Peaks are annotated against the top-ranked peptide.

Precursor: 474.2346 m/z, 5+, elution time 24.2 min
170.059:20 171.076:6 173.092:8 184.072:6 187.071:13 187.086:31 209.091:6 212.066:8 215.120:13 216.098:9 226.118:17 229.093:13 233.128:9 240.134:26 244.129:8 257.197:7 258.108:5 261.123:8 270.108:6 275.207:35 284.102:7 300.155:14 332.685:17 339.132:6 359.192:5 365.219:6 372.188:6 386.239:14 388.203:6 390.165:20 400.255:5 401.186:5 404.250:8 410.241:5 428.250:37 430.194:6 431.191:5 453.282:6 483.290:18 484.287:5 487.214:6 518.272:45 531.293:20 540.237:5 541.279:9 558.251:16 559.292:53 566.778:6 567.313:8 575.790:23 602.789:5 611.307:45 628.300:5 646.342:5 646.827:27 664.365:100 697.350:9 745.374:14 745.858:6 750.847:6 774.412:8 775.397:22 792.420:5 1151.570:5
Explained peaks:
ion	m/z
y2+ +KK	275.207
y3+ +E	404.250
y4+ +Y	567.313
y5+ +P	664.365
y5++	332.685
y6+ +Q	792.420
y8++ +DK	518.272
y9++ +D	575.790
y10++ +A	611.307
y11++ +A	646.827
y12++ +T	697.350
b4+	428.250
b5+ +M	559.292
b6+ +W	745.374
y2-H2O+	257.197
y3-H2O+	386.239
y6-H2O+	774.412
y6-NH3+	775.397
y6-NH3++	388.203
y13-NH3++	745.858
b4-H2O+	410.241
b5-H2O+	541.279
a4+	400.255
a5+	531.293
internal TA	173.092
internal GE	187.071
internal NT	216.098
internal QP	226.118
internal NN	229.093
internal PY-CO	233.128
internal DK	244.129
internal AAD	258.108
internal PY	261.123
internal LGE	300.155
internal DKQ	372.188
internal PYE	390.165
internal ADDK	430.194
internal DDKQ	487.214
ID: KLGEMWNNTAADDKQPYEKK selected as M+1 (0.90)
Modified residues: none
Monoisotopic mass: 2365.1372 Da
Matched intensity: 74%
Bond coverage: 13 of 19
Source protein: High mobility group protein B1 (HMGB1, P09429)
Residues: 128-147

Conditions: Material from Homo sapiens was analysed. Sample conditions: clinical group: rheumatoid arthritis; material: CD4+ T cells; method: LC-MS/MS Q Exactive. Proteins were cut into peptides with trypsin. Fragmentation type: HCD.